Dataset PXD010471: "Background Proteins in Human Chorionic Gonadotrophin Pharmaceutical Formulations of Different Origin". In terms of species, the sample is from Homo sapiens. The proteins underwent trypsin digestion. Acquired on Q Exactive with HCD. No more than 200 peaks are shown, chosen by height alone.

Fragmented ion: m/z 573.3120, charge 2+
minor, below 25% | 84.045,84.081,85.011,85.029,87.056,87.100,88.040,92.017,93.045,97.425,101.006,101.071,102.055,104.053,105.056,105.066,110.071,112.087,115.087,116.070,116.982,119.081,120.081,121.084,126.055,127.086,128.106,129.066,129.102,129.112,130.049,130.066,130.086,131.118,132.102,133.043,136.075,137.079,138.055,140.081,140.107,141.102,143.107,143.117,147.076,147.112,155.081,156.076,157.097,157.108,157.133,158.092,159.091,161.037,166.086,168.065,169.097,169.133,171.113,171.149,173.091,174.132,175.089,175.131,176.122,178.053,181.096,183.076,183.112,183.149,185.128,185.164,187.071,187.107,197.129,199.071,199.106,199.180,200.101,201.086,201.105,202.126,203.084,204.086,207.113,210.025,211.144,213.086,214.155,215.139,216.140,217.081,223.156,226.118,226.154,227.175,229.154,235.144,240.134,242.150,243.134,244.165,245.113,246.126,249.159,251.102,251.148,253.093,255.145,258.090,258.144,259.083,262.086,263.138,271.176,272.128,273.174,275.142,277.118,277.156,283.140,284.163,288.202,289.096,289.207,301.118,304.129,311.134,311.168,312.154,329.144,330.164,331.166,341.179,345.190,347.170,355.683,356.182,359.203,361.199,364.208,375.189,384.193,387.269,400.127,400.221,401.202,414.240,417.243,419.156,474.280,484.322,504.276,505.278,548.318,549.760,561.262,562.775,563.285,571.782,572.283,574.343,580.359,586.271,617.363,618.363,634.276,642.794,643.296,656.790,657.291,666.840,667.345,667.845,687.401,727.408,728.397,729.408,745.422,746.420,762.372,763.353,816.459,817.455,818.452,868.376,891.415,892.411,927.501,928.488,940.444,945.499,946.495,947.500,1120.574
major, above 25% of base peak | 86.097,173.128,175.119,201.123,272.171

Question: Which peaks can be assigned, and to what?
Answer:
* 175.119 = y1 +R
* 288.202 = y2 +L
* 417.243 = y3 +E
* 504.276 = y4 +S
* 617.363 = y5 +L
* 745.422 = y6 +Q
* 816.459 = y7 +A
* 945.499 = y8 +E
* 201.123 = b2 +SI
* 330.164 = b3 +E
* 401.202 = b4 +A
* 157.108 = y1-H2O
* 158.092 = y1-NH3
* 271.176 = y2-NH3
* 400.221 = y3-NH3
* 727.408 = y6-H2O
* 728.397 = y6-NH3
* 364.208 = y6-H2O^2
* 183.112 = b2-H2O
* 312.154 = b3-H2O
* 173.128 = a2
* 173.091 = internal EA-CO
* 183.076 = internal EA-H2O
* 199.071 = internal SE-H2O
* 200.101 = internal AQ
* 201.086 = internal EA
* 214.155 = internal QL-CO
* 215.139 = internal IE-CO
* 217.081 = internal SE
* 242.150 = internal QL
* 243.134 = internal IE
* 311.134 = internal EAQ-H2O
* 329.144 = internal EAQ
* 84.045 = Imm-E-H2O
* 86.097 = Imm-L/I
* 101.071 = Imm-Q
* 102.055 = Imm-E
* 112.087 = Imm-R-NH3
* 129.112 = Imm-R
* 87.100 = Imm-L/I M+1
* 174.132 = a2 M+1
* 176.122 = y1 M+1
* 202.126 = b2 M+1
* 216.140 = internal IE-CO M+1
* 289.207 = y2 M+1
* 331.166 = b3 M+1
* 505.278 = y4 M+1
* 618.363 = y5 M+1
* 746.420 = y6 M+1
* 817.455 = y7 M+1
* 818.452 = y7 M+2
* 946.495 = y8 M+1
* 947.500 = y8 M+2

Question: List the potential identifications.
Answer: SIEAQLSELR (99%)

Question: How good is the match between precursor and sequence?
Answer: A theoretical m/z of 573.3117 puts the error at +0.6 ppm.

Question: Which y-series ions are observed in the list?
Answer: y1, y2, y3, y4, y5, y6, y7 and y8.